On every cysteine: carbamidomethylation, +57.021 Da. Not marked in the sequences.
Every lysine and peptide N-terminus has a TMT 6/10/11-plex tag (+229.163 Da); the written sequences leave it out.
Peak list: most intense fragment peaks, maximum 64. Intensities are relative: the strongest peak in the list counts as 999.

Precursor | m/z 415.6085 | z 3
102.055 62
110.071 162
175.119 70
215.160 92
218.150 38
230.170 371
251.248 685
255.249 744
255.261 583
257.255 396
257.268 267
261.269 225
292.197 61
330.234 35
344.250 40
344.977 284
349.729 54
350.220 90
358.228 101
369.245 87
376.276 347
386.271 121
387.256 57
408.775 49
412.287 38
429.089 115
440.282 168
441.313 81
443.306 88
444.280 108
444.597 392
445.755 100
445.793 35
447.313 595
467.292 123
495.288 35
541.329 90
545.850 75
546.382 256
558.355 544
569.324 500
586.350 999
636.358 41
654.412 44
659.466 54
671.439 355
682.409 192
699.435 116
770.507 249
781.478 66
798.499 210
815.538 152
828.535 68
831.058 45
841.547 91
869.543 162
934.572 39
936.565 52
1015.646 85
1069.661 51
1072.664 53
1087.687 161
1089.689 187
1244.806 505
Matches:
1) RAEIVAK | fairly high
Theoretical neutral mass: 1243.8018 Da; Intensity explained: 49%; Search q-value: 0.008; Order not fixed by the main ion series: A2-E3
Fragment matches:
- 586.350: b(3)
- 447.313: y(2)
- 558.355: a(3)
- 1244.806: p
- 569.324: b(3)-NH3
- 230.170: cleaved tag
- 671.439: a(4)
- 376.276: y(1)
- 546.382: y(3)
- 770.507: a(5)
- 798.499: b(5)
- 682.409: b(4)-NH3
- 440.282: b(2)-NH3
- 869.543: b(6)
- 386.271: b(1)
- 699.435: b(4)
- 841.547: a(6)
- 350.220: b(4)(2+)
- 781.478: b(5)-NH3
- 102.055: immonium E
- 659.466: y(4)
- 330.234: y(4)(2+)

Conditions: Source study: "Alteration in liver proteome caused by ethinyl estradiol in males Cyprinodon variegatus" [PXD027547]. The sample was obtained from Cyprinodon variegatus. Sample conditions: run type: fraction series; material: liver; sex: male; TMT mix: 5 ethinyl estradiol 100 ng/L pools and 5 solvent control (DMSO) pools; time: 7 days exposure. For digestion, trypsin was used. Which instrument? LTQ Orbitrap Elite.